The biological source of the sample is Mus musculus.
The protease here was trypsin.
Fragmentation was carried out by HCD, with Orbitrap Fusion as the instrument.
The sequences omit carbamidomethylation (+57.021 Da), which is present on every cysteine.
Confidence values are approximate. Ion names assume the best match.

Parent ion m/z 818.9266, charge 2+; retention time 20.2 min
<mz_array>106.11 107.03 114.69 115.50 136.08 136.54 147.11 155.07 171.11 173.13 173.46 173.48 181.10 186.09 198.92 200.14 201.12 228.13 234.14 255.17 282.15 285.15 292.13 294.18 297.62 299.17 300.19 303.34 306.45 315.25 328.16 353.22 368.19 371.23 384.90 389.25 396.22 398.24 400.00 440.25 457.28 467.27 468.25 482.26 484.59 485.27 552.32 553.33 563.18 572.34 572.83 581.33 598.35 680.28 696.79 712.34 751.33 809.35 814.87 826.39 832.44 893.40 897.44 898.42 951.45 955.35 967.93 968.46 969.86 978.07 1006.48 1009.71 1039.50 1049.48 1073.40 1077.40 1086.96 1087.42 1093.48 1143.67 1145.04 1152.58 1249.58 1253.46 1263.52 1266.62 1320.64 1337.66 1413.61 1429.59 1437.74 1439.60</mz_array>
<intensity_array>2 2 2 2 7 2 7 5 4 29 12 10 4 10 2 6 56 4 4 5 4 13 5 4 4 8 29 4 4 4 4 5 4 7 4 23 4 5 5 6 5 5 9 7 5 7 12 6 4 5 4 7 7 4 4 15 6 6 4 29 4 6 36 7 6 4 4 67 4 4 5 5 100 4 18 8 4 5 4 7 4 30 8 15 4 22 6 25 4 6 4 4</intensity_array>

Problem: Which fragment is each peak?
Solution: 147.11 [y1+ +K] | 389.25 [y2+ +K(+114.04)] | 552.32 [y3+ +Y] | 712.34 [y4+ +C] | 826.39 [y5+ +N] | 968.46 [y7+ +AA] | 1039.50 [y8+ +A] | 1152.58 [y9+ +L] | 1266.62 [y10+ +N] | 1337.66 [y11+ +A] | 201.12 [b2+ +SL] | 300.19 [b3+ +V] | 371.23 [b4+ +A] | 485.27 [b5+ +N] | 598.35 [b6+ +L] | 809.35 [y5-NH3+] | 951.45 [y7-NH3+] | 1249.58 [y10-NH3+] | 1320.64 [y11-NH3+] | 353.22 [b4-H2O+] | 467.27 [b5-H2O+] | 468.25 [b5-NH3+] | 581.33 [b6-NH3+] | 173.13 [a2+] | 457.28 [a5+] | 171.11 [internal VA] | 186.09 [internal AN] | 200.14 [internal NL-CO] | 228.13 [internal NL] | 285.15 [internal VAN] | 299.17 [internal ANL] | 328.16 [internal AAAN] | 398.24 [internal LVAN] | 136.08 [imm. Y]

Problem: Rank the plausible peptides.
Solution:
* SLVANLAAANCYK(+114.04)K 99%

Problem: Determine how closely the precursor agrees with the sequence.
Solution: The m/z should be 818.9274 in theory, so the error is -1.0 ppm.